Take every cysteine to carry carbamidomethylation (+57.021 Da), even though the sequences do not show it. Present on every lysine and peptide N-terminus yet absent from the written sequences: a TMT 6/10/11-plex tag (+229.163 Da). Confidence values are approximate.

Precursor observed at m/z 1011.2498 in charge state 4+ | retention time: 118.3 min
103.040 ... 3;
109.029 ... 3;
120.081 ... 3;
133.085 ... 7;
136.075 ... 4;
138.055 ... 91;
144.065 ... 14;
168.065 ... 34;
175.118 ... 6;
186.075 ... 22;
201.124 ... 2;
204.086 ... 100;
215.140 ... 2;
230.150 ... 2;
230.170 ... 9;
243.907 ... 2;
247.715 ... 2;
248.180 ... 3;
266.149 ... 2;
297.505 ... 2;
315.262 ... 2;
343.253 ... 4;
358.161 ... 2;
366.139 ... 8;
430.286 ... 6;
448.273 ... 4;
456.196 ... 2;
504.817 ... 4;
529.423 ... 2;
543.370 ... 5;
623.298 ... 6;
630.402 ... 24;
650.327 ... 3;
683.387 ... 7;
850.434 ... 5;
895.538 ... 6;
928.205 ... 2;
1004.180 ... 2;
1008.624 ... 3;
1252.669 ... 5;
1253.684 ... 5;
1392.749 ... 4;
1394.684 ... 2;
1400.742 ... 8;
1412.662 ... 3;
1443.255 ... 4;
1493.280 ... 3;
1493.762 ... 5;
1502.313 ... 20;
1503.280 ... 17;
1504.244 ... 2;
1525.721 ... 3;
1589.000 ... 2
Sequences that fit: unknown
Precursor neutral mass: 4040.970 Da

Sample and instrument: Organism: Equus caballus. Experimental condition: material: saliva; mixed conditions: acute abdominal disease and healthy horses with pooled internal standard. The digestion used trypsin. The measurements were made on Q Exactive Plus.